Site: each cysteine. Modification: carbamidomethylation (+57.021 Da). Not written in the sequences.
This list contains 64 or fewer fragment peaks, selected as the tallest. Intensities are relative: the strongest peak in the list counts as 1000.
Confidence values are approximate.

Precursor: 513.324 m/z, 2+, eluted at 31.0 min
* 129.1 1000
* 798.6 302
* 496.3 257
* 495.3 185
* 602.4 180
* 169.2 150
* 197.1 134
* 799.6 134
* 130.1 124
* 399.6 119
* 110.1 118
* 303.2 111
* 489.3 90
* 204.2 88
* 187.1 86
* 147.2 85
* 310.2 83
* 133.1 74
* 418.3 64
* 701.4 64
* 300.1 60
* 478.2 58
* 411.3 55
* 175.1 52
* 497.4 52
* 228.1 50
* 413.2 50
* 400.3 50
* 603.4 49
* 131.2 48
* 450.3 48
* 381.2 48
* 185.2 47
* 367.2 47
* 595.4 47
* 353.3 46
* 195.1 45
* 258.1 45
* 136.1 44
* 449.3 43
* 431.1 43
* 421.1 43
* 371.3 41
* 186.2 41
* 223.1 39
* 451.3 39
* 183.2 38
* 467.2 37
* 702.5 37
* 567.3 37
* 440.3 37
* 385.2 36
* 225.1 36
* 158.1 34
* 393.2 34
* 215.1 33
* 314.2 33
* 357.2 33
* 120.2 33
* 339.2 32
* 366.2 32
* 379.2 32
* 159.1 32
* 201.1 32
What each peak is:
y(1)-H2O+: 129.1
y(1)+: 147.2
y(2)-NH3+: 187.1
y(2)+: 204.2
b(2)+: 228.1
y(3)+: 303.2
y(4)+: 418.3
y(5)+: 489.3
y(6)+: 602.4
y(6)+ 13C: 603.4
y(7)+: 701.4
y(7)+ 13C: 702.5
y(8)+: 798.6
y(8)+ 13C: 799.6
First choice: VKPVLADVGK
Probability correct: 0.99
Close rivals: none in contention
Elemental formula: C47H84N12O13 | Monoisotopic mass: 1024.6281 Da | Intensity explained: 44% | Cleavages seen: 8 of 9 | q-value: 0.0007 | Organism: Trypanosoma brucei | Measured neutral mass: 1024.633 Da

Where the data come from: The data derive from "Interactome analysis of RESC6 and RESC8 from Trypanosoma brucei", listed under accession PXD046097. organism=Trypanosoma brucei. Biotin labelling (100 µM, 20 min), mitochondrial isolation, streptavidin bead pulldown, SDS-aided on-bead precipitation and trypsin digestion; nano-LC on a 65 cm CSH C18 column, Orbitrap Fusion Lumos, DDA with HCD and ion trap MS2. Recorded for this sample: strain: procyclic form 29-13; material: mitochondrial extract; extract: streptavidin pulldown of biotinylated proteins; genotype: RESC6-TurboID, RESC14 RNAi. The proteins underwent trypsin digestion. Spectra from Orbitrap Fusion Lumos, fragmentation method HCD. Fragment m/z values are accurate only to about 0.5.